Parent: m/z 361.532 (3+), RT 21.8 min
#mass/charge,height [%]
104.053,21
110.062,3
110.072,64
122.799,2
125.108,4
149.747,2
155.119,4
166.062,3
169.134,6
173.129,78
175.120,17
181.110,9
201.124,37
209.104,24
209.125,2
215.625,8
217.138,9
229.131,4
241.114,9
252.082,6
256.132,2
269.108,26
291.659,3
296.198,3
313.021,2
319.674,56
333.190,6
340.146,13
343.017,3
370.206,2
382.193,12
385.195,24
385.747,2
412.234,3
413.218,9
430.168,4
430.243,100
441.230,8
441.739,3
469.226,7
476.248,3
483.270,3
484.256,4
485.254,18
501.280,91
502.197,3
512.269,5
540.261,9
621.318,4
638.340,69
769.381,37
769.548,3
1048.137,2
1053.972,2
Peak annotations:
immonium M	104.05
immonium H	110.07
a2	173.13
y1	175.12
int. HA-CO	181.11
b2	201.12
int. HA	209.10
y4++	215.63
y2-NH3	229.13
int. MH-CO	241.11
int. APS	256.13
int. MH	269.11
b5++	291.66
b3-H2O	296.20
y6++	319.67
y3	333.19
int. MHA	340.15
int. IMH	382.19
y7++	385.20
y4-H2O	412.23
y4-NH3	413.22
y4	430.24
y8++	441.74
int. SIMH	469.23
y9-H2O++	476.25
y5-H2O	483.27
y5-NH3	484.26
y9++	485.25
y5	501.28
y6-NH3	621.32
y6	638.34
y7	769.38
Putative IDs:
- LSIMHAPSAR (confidence 99%)
Formula: C46H79N15O13S
Calculated mass: 1081.5702 Da
Share of listed intensity explained: 90%
Bond coverage: 8 of 9
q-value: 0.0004
Source protein: Acetyl-CoA hydrolase (ACH1, P32316)
Organism: Saccharomyces cerevisiae
Stretches of unproven order: S8-A9

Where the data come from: The biological material was derived from Saccharomyces cerevisiae. Experimental condition: material: mitochondria; genotype: wild type; method: Orbitrap Exploris 480, DDA positive mode. The protein sample was treated with trypsin for digestion. Fragmentation technique: HCD.